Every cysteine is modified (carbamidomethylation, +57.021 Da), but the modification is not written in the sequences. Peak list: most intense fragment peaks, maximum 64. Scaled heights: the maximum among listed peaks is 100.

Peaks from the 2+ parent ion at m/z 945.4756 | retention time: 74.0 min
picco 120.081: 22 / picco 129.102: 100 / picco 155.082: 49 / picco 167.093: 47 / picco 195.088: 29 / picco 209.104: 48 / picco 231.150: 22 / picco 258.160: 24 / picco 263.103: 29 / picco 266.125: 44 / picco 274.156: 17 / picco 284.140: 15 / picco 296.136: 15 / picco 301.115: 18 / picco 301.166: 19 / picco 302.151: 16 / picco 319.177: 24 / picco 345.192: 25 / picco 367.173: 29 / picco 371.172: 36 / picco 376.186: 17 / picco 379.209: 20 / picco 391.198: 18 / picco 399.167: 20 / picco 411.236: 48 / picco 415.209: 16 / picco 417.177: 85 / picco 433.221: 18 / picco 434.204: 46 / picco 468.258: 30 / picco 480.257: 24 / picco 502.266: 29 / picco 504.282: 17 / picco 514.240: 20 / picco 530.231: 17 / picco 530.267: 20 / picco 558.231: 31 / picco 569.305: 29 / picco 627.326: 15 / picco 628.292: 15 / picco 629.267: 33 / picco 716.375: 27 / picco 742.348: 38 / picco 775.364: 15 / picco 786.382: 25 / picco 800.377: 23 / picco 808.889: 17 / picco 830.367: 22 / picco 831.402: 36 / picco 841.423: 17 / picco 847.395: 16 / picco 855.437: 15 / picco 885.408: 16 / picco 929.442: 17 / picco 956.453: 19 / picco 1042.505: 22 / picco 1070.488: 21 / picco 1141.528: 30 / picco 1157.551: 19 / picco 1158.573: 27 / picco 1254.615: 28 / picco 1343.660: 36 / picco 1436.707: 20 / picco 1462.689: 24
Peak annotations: 417.177 is b3-NH3, 411.236 is y4, 434.204 is b3, 266.125 is internal GHA, 1343.660 is y13, 831.402 is y8, 468.258 is y5, 367.173 is internal TGHA, 569.305 is y6, 1158.573 is y11, 716.375 is y7, 1462.689 is b13-NH3, 319.177 is b2, 800.377 is b14-NH3²⁺, 120.081 is F immonium, 830.367 is b7-NH3, 379.209 is internal GHAL, 301.166 is b2-H2O, 1157.551 is b10-NH3, 301.115 is internal GQD, 376.186 is internal FDL, 808.889 is b14²⁺, 929.442 is b8-NH3, 302.151 is b2-NH3, 847.395 is b7, 296.136 is internal TGH
Shortlist:
1) [Carbamyl]-KFDLGQDVIDFTGHALA 90%
2) K[Carbamyl]FDLGQDVIDFTGHALA 10%
The doubt is over which residue is modified.
Calculated monoisotopic mass: 1888.9319 Da
Precursor mass error: +2.5 ppm
Share of listed intensity explained: 42%

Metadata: Sampled organism(s): Homo sapiens. Sample conditions: clinical group: histologically normal; time: adult; material: monocytes; extract: basic reversed-phase peptide fractionation; method: basic reversed-phase fractionation, LTQ Orbitrap Elite; fraction: 24. MS2 fragmentation method: HCD.